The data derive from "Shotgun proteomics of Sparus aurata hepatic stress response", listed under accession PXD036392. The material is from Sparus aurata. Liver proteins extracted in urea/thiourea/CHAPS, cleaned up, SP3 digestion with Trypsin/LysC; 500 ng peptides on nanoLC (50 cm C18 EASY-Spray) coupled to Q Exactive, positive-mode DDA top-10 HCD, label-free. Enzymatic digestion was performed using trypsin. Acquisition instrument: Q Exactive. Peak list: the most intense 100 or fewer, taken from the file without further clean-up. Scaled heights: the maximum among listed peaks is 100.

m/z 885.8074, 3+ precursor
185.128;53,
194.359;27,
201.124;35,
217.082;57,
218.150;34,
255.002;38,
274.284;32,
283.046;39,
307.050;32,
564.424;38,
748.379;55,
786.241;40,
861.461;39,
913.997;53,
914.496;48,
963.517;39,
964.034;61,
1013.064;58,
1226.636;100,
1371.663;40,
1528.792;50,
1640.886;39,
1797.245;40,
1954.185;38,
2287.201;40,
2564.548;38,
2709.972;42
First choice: ALSEETVVSVLSTLHEVLGSSLDAAK, 90%
Mods: none
Calculated monoisotopic mass: 2654.4014 Da
Error: -0.4 ppm
Cleavages seen: 8 of 25
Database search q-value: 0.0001
Protein: Catenin delta 1 (CTNND1, A0A671YTA6)
Protein's organism: Sparus aurata
Precursor neutral mass: 2654.400 Da
Order not fixed by the main ion series: A1-L2, S3-T6, S9-V10, L11-L14, H15-V17, G19-A24, A25-K26
Ions assigned: 218.150 -> y2 | 748.379 -> y8 | 861.461 -> y9 | 1226.636 -> y12 | 1640.886 -> y16 | 913.997 -> y18++ | 1013.064 -> y20++ | 185.128 -> b2 | 201.124 -> y2-NH3 | 217.082 -> int SE | 914.496 -> y18++ isotope